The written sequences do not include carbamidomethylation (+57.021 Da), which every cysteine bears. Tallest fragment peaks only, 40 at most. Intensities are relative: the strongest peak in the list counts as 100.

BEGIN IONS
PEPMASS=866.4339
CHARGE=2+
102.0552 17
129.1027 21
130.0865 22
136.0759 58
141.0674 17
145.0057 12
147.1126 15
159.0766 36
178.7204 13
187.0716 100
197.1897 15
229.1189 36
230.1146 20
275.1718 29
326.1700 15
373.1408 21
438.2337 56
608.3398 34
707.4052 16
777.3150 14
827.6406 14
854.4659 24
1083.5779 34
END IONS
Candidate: GEIDAYTQFVGIYGAK
Reliability: 99%
Molecular formula: C80H118N18O25
Monoisotopic mass: 1730.8516 Da
Error: +1.0 ppm
Intensity explained: 81%
Backbone bonds with an ion: 8 of 15
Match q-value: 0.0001
Protein match: Aspartate--tRNA(Asp/Asn) ligase (aspS, Q0KEG8)
Residues: 337-352
Observed mass: 1730.853 Da
Order taken from the database: G1-E2, I3-Y6, T7-Q8, G11-I12, G14-A15
Fragment annotation: 187.0716 (b2) | 136.0759 (imm. Y) | 438.2337 (y4) | 229.1189 (internal ID) | 159.0766 (a2) | 1083.5779 (y10) | 608.3398 (y6) | 275.1718 (y3) | 854.4659 (y8) | 130.0865 (y1-NH3) | 129.1027 (y1-H2O) | 230.1146 (internal TQ) | 102.0552 (imm. E) | 707.4052 (y7) | 147.1126 (y1)

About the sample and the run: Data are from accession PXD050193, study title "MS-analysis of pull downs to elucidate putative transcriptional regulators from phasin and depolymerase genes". Species: Cupriavidus necator H16. Sample details: strain: Re2058/pCB113 (derived from H16); material: promoter pull-down eluate from crude protein extract; medium: mineral salts medium with canola oil and urea; treatment: promoter DNA pull-down. Digest: trypsin. Data were collected on Q Exactive HF. Peaks come from MaxQuant's processed lists, in which most multiply charged fragments are given as 1+.